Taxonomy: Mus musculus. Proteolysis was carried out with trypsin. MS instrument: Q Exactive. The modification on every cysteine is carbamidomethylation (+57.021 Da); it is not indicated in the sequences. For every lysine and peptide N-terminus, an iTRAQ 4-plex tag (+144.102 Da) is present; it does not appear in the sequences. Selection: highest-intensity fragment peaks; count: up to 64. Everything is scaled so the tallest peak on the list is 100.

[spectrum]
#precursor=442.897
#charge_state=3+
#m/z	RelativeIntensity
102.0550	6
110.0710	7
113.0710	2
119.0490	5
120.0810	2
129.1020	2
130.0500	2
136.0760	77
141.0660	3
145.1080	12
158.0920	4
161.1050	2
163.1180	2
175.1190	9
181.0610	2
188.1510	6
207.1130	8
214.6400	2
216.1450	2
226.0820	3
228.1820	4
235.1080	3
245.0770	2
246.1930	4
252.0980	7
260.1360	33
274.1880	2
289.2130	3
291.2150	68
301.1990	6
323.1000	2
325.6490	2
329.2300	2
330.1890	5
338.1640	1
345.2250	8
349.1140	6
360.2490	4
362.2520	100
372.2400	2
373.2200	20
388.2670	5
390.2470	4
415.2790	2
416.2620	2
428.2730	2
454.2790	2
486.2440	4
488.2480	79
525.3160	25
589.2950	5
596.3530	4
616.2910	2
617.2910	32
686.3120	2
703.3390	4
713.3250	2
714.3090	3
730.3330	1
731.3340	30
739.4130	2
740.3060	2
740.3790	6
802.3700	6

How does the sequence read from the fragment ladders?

Precursor record: m/z 442.897 | charge 3+ | neutral mass 1325.669 Da.

Start at 19.018 (water plus a proton) and follow the y series from the C-terminus:
y1 291.2150: +272.1972 = K(+144.10)
y2 362.2520: +71.0370 = A
y3 525.3160: +163.0640 = Y
y4 596.3530: +71.0370 = A
From the final y ion to the whole peptide (MH+): 730.32 = a stretch of undetermined residues

b ladder (N-terminus first), start = proton (1.007):
b1 260.1360: +259.1287 = D with the terminal +144.10
b2 373.2200: +113.0840 = L/I
b3 488.2480: +115.0280 = D
b4 617.2910: +129.0430 = E
b5 731.3340: +114.0430 = N
b6 802.3700: +71.0360 = A
Difference between MH+ less water and the last b ion: 506.30 = a stretch of undetermined residues

Match: DIDENAYAK, calculated mass 1325.671 Da. The masses do not tell L from I, so that choice is not read from the ladders.

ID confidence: 0.99
Ion assignments: 291.2150 is y1 +K; 362.2520 is y2 +A; 525.3160 is y3 +Y; 596.3530 is y4 +A; 260.1360 is b1 +D; 373.2200 is b2 +I; 488.2480 is b3 +D; 617.2910 is b4 +E; 731.3340 is b5 +N; 802.3700 is b6 +A; 274.1880 is y1-NH3; 713.3250 is b5-H2O; 714.3090 is b5-NH3; 345.2250 is a2; 589.2950 is a4; 703.3390 is a5; 207.1130 is int. AY-CO; 235.1080 is int. AY; 245.0770 is int. DE; 102.0550 is imm E; 136.0760 is imm Y; 145.1080 is whole tag